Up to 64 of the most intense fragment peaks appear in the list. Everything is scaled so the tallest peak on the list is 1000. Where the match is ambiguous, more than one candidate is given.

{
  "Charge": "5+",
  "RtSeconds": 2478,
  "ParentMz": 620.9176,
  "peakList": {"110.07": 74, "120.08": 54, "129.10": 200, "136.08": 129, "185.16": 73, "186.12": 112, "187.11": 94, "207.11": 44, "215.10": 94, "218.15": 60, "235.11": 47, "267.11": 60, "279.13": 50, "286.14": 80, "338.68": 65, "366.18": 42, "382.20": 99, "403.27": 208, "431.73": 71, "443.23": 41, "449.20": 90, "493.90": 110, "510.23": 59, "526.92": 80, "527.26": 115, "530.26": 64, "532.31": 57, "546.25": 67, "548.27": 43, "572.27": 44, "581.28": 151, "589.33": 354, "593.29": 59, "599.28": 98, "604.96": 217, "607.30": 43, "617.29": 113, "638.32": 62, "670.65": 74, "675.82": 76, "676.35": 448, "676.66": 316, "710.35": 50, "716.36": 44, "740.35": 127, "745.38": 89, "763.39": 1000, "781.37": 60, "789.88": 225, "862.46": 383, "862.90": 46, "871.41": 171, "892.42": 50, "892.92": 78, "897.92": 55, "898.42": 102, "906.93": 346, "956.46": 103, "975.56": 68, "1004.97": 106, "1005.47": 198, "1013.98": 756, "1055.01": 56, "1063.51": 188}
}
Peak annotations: imm(H) (110.07); imm(F) (120.08); y1-H2O (129.10); imm(Y) (136.08); int(GK) (186.12); int(VS) (187.11); int(YA-CO) (207.11); int(VD) (215.10); y2 (218.15); int(YA) (235.11); int(HE) (267.11); int(AVD) (286.14); y7++ (338.68); int(EVH) (366.18); y8++ (382.20); y4 (403.27); y9++ (431.73); int(YAVD) (449.20); b12+++ (493.90); b4 (510.23); b13+++ (526.92); b13+++ iso1 (527.26); y5 (532.31); b14+++ (581.28); y6 (589.33); b15+++ (604.96); b10++ (607.30); b11++ (675.82); b12++ (740.35); y8-H2O (745.38); y8 (763.39); b13-NH3++ (781.37); b13++ (789.88); y9 (862.46); b14-NH3++ (862.90); b14++ (871.41); b15-H2O++ (897.92); b15-NH3++ (898.42); b15++ (906.93); b16++ (956.46); b17-H2O++ (1004.97); b17-NH3++ (1005.47); b17++ (1013.98); b18-NH3++ (1055.01); b18++ (1063.51)
Putative peptide: KDHEKAEFEVHEVYAVDVLVSSGEGKAK (prob. 99%)
Molecular formula: C137H214N36O46 | Precursor error: +0.1 ppm | Intensity explained: 79% | Bonds covered: 17 of 27 | Protein: Proliferation-associated protein 2G4 (PA2G4, Q9UQ80) | Location: 211-238 | Organism: Homo sapiens | Order not fixed by the main ion series: K1-E4, K5-V10, G25-K26, A27-K28

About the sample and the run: Species of origin: Homo sapiens. Protein digestion was performed with trypsin. Spectra were acquired by HCD fragmentation.